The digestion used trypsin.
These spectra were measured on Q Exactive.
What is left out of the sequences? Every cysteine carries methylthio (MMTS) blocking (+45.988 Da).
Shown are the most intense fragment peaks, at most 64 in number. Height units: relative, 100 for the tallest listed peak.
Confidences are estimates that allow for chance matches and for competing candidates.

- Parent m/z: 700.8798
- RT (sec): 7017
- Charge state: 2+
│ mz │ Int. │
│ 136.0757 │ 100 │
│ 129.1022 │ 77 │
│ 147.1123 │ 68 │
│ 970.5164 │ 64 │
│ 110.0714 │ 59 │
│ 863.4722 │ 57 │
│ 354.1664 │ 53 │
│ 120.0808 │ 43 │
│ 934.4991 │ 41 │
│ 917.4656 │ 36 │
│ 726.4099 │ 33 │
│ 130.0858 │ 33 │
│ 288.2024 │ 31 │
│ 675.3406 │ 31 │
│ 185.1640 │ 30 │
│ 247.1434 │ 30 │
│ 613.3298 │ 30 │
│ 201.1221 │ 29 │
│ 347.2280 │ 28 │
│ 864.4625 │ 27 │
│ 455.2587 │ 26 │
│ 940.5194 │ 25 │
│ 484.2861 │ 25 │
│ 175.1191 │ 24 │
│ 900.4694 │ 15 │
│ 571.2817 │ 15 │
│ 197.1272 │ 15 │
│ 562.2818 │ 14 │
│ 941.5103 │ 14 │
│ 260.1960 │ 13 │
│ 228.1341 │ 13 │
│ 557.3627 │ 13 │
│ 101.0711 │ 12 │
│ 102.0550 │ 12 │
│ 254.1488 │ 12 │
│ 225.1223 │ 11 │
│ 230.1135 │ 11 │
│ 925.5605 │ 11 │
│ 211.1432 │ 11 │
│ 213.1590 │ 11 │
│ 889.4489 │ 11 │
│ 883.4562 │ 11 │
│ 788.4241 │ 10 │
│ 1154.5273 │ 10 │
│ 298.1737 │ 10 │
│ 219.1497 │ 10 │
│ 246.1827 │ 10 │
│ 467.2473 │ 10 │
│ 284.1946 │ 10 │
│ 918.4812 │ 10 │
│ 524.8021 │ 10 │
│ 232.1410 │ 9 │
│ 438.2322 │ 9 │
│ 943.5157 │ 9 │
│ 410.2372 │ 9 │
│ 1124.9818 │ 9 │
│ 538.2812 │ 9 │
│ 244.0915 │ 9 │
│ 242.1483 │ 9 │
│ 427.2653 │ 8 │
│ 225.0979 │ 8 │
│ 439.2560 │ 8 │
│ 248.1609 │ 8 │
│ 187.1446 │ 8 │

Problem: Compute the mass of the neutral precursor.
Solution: Using (m/z − 1.00728) × 2, the mass is 1399.745 Da.

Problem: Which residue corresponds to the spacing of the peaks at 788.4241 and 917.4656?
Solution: Measured gap 129.0415 versus residue mass 129.0426: a match to glutamate (E).

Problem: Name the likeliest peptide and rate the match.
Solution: (-17.03)-QLELAHLEHSLK (confident)

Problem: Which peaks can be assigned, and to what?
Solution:
147.1123: y1
260.1960: y2
347.2280: y3
484.2861: y4
613.3298: y5
726.4099: y6
863.4722: y7
934.4991: y8
225.1223: b2
354.1664: b3
467.2473: b4
538.2812: b5
675.3406: b6
788.4241: b7
917.4656: b8
571.2817: b10 2+
129.1022: y1-H2O
130.0858: y1-NH3
562.2818: b10-H2O 2+
197.1272: a2
439.2560: a4
201.1221: internal SL
225.0979: internal HS
101.0711: Q immonium
102.0550: E immonium
110.0714: H immonium

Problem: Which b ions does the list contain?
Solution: b2, b3, b4, b5, b6, b7, b8 and b10.

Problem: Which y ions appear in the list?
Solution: y1, y2, y3, y4, y5, y6, y7 and y8.

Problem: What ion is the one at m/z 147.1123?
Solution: m/z 147.1123 = y1; the last residue (K), charge 1+.